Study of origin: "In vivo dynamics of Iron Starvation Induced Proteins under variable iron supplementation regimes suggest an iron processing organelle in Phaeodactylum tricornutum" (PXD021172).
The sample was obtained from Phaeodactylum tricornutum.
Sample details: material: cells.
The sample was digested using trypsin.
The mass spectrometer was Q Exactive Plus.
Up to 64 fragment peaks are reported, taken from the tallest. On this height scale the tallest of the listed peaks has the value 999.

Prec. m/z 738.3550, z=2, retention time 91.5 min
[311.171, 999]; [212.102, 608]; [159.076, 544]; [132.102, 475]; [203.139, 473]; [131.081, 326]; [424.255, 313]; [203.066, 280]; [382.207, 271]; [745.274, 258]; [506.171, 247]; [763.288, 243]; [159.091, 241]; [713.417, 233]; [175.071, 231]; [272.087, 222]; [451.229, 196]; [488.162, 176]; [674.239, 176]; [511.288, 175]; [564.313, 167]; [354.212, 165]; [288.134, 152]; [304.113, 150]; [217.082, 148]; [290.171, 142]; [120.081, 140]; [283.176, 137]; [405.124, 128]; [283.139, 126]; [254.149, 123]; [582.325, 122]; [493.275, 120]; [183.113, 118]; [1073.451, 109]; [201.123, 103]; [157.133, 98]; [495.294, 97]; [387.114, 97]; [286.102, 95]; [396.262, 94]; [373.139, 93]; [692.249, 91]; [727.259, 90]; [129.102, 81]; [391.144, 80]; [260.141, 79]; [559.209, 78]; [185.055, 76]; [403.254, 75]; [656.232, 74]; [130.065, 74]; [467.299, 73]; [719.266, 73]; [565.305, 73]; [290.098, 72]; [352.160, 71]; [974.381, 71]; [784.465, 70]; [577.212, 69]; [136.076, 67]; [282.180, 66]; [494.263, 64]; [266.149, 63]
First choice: DSSDTWAPNVLSAL
Certainty: 0.99
Mass error: +1.0 ppm
Intensity explained: 58%
Bond coverage: 11 of 13
Stretches of unproven order: D1-S2, P8-N9
Fragment assignments: 132.102 -> y1 | 159.091 -> immonium W | 175.071 -> a2 | 185.055 -> b2-H2O | 203.066 -> b2 | 203.139 -> y2 | 272.087 -> b3-H2O | 283.139 -> internal APN | 286.102 -> internal SDT-H2O | 290.098 -> b3 | 290.171 -> y3 | 304.113 -> internal SDT | 311.171 -> internal PNV | 382.207 -> internal APNV | 387.114 -> b4-H2O | 391.144 -> internal SSDT | 403.254 -> y4 | 405.124 -> b4 | 424.255 -> internal PNVL | 488.162 -> b5-H2O | 506.171 -> b5 | 511.288 -> internal PNVLS | 582.325 -> internal PNVLSA | 674.239 -> b6-H2O | 692.249 -> b6 | 713.417 -> y7 | 745.274 -> b7-H2O | 763.288 -> b7 | 974.381 -> b9 | 1073.451 -> b10